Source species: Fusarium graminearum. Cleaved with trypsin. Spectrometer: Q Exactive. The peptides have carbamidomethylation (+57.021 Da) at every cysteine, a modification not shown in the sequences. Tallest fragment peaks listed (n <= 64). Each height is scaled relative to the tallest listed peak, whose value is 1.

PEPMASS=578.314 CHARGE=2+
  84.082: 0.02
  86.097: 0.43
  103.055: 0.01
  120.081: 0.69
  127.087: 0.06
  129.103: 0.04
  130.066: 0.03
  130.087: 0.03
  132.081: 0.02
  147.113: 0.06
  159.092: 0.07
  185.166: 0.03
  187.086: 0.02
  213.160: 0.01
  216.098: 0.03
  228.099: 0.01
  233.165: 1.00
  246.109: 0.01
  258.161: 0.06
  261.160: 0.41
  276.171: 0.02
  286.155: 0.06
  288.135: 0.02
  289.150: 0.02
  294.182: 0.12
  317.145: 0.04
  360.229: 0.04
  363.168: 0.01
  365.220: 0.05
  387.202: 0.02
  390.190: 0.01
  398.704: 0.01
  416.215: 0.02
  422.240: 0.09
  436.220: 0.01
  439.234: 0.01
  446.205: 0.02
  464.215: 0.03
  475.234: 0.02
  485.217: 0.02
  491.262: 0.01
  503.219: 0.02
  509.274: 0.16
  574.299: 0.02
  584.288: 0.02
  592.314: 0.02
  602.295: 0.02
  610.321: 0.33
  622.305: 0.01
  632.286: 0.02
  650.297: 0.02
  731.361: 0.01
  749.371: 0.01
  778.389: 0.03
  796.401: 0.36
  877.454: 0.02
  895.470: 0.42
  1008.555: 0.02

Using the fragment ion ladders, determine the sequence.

With m/z 578.314 and charge 2+, the precursor has a neutral mass of 1154.613 Da.

y series | from C-terminus | start H2O + H+ (19.018):
y1 147.113: +128.095 = K
y2 294.182: +147.069 = F
y3 365.220: +71.038 = A
y4 422.240: +57.020 = G
y5 509.274: +87.034 = S
y6 610.321: +101.047 = T
y7 796.401: +186.080 = W
y8 895.470: +99.069 = V
y9 1008.555: +113.085 = L/I
Whole peptide (MH+) minus the last y ion: 147.07 = F

Start at 1.007 (a proton) and follow the b series from the N-terminus:
b2 261.160: +260.153 = a gap that could be F + L/I
b3 360.229: +99.069 = V

Peptide: FIVWTSGAFK | calculated mass: 1154.612 Da. The mass differences alone cannot distinguish L from I.

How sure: near certain, 99%
Fragment assignments: y1 147.11 | y2 294.18 | y3 365.22 | y4 422.24 | y5 509.27 | y6 610.32 | y7 796.40 | y7(2+) 398.70 | y8 895.47 | y9 1008.56 | b2 261.16 | b3 360.23 | y1-H2O 129.10 | y1-NH3 130.09 | y2-H2O 276.17 | y5-H2O 491.26 | y6-H2O 592.31 | y7-H2O 778.39 | y7-NH3(2+) 390.19 | y8-H2O 877.45 | y8-H2O(2+) 439.23 | a2 233.17 | int IV-CO 185.17 | int IV 213.16 | int SGA 216.10 | int TSG-H2O 228.10 | int TSG 246.11 | int VW-CO 258.16 | int VW 286.16 | int WT 288.14 | int TSGA 317.15 | int SGAF 363.17 | int VWT 387.20 | immonium K-NH3 84.08 | immonium L/I 86.10 | immonium F 120.08 | immonium W 159.09